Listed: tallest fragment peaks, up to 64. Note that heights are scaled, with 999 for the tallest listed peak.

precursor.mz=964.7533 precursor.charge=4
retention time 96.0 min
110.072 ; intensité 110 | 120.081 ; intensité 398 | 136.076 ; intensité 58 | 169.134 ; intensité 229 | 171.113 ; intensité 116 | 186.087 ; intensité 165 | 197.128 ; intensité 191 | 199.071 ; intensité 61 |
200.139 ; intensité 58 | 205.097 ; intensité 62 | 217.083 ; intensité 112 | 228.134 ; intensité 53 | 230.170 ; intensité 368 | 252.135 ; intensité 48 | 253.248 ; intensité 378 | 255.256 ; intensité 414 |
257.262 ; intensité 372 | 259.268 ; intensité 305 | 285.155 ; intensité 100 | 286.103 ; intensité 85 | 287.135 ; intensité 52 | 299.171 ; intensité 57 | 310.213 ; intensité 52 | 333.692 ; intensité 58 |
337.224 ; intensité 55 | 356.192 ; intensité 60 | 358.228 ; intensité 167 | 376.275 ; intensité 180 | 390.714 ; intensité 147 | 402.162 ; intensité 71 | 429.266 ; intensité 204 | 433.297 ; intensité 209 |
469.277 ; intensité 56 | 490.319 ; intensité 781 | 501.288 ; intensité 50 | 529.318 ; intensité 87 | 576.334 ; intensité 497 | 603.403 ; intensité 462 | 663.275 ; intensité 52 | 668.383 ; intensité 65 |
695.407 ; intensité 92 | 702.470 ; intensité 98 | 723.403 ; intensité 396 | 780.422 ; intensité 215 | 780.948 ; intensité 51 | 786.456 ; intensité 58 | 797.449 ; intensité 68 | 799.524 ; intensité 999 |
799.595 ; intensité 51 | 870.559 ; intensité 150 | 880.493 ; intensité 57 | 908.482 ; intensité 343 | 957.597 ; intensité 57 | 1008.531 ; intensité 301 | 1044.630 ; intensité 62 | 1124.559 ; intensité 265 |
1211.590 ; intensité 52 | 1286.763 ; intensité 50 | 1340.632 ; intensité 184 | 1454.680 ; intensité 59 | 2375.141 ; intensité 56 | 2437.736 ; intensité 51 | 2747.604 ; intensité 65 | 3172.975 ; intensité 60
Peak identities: 376.275 y1 +K[TMT6plex]; 433.297 y2 +G; 490.319 y3 +G; 603.403 y4 +I; 702.470 y5 +V; 799.524 y6 +P; 870.559 y7 +A; 957.597 y8 +S; 1044.630 y9 +S; 1286.763 y11 +LE; 358.228 b1 +[TMT6plex]-Q; 429.266 b2 +A; 576.334 b3 +F; 723.403 b4 +F; 780.422 b5 +G; 908.482 b6 +Q; 1124.559 b8 +TD; 1211.590 b9 +S; 1340.632 b10 +E; 1454.680 b12 +GG; 695.407 a4; 880.493 a6; 169.134 internal PV-CO; 171.113 internal AV; 186.087 internal GQ; 197.128 internal PV; 199.071 internal TD-H2O; 200.139 internal NI-CO; 205.097 internal FG; 217.083 internal TD; 228.134 internal NI; 285.155 internal NAV; 287.135 internal GQT; 299.171 internal ANI; 310.213 internal PVI; 356.192 internal NAVA; 402.162 internal GQTD; 120.081 Imm-F; 230.170 whole tag
Interpretation: [TMT6plex]-QAFFGQTDSEGGFDTNAVAVANILESSAPVIGGK[TMT6plex] (firm, 99%)
Error: +2.8 ppm; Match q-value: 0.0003; Neutral mass: 3854.984 Da; Order not fixed by the main ion series: T7-D8, F13-I23, L24-E25

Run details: Species sampled: Lathyrus oleraceus subsp. oleraceus. Sample conditions: material: seed protein isolate. Protease for the digest: trypsin. MS/MS acquired on Q Exactive.